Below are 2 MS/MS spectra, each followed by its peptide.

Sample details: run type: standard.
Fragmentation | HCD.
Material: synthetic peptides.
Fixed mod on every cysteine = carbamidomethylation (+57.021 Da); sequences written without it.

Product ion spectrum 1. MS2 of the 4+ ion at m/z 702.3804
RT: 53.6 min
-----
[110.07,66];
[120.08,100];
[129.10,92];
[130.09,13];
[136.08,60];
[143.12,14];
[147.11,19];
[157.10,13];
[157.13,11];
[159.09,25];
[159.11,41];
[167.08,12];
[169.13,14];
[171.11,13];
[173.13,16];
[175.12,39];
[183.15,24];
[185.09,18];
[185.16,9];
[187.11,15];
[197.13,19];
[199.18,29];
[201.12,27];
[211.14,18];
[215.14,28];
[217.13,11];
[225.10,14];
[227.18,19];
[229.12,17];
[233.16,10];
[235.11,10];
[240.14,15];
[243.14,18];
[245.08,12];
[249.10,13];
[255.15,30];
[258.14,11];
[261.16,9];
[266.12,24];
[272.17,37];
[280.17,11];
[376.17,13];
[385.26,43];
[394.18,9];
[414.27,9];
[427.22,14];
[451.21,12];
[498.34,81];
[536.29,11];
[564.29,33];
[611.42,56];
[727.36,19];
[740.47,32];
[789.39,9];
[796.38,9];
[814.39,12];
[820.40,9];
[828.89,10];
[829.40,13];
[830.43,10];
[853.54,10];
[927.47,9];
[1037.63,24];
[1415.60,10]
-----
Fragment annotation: y1 +R at 175.12 | y2 +P at 272.17 | y3 +L at 385.26 | y4 +I at 498.34 | y5 +I at 611.42 | y6 +E at 740.47 | y9 +PSL at 1037.63 | b2 +HQ at 266.12 | b3 +Q at 394.18 | b4 +G at 451.21 | b5 +I at 564.29 | b6 +Y at 727.36 | b7 +S at 814.39 | b8 +I at 927.47 | b12 at 1415.60 | b14 2+ +KL at 828.89 | y2-NH3 at 255.15 | b2-NH3 at 249.10 | b3-H2O at 376.17 | b7-H2O at 796.38 | a5 at 536.29 | GI-CO internal at 143.12 | PS-CO internal at 157.10 | PS-H2O internal at 167.08 | GI internal at 171.11 | SI-CO internal at 173.13 | IP-CO internal at 183.15 | PS internal at 185.09 | LI-CO internal at 199.18 | SI internal at 201.12 | IP internal at 211.14 | LE-CO internal at 215.14 | LI internal at 227.18 | ID internal at 229.12 | EK-H2O internal at 240.14 | LE internal at 243.14 | DE internal at 245.08 | EK internal at 258.14 | immonium H at 110.07 | immonium Y at 136.08 | b14 2+ iso1 at 829.40
Ranking: {"HQQGIYSIDEDEKLIPSLEIILPR": 0.99}

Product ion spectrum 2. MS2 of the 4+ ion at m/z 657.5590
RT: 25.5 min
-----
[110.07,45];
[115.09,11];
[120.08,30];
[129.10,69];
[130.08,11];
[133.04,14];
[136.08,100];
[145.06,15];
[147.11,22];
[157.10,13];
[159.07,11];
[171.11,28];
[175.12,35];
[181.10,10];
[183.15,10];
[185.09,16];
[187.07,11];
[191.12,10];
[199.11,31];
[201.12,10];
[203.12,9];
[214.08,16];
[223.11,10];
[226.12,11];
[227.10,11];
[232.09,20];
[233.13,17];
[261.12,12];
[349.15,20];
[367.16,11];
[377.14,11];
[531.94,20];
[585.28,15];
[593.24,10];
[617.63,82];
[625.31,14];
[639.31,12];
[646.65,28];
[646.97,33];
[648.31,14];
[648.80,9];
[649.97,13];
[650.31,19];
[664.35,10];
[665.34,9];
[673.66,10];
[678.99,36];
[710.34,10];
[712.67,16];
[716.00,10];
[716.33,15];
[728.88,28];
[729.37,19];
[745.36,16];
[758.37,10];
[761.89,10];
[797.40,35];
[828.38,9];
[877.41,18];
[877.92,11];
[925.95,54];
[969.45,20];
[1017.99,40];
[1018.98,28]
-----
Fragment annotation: y1 +R at 175.12 | y12 2+ at 664.35 | y13 2+ +E at 728.88 | y14 2+ +H at 797.40 | y14 3+ at 531.94 | y15 2+ +C at 877.41 | y15 3+ at 585.28 | y16 2+ +P at 925.95 | y16 3+ at 617.63 | y17 2+ +S at 969.45 | y17 3+ at 646.65 | y18 2+ +P at 1017.99 | y18 3+ at 678.99 | y19 3+ +T at 712.67 | y22 3+ +SYP at 828.38 | b2 +SG at 145.06 | b3 +S at 232.09 | b3-H2O at 214.08 | b4-H2O at 377.14 | VG-CO internal at 129.10 | VG internal at 157.10 | AS internal at 159.07 | PT-CO internal at 171.11 | PT-H2O internal at 181.10 | PS internal at 185.09 | PT internal at 199.11 | YP-CO internal at 233.13 | YP internal at 261.12 | immonium H at 110.07 | immonium F at 120.08 | immonium C(cam) at 133.04 | immonium Y at 136.08
Ranking: {"SGSYPTPSPCHENFVVGANRASHR": 0.90}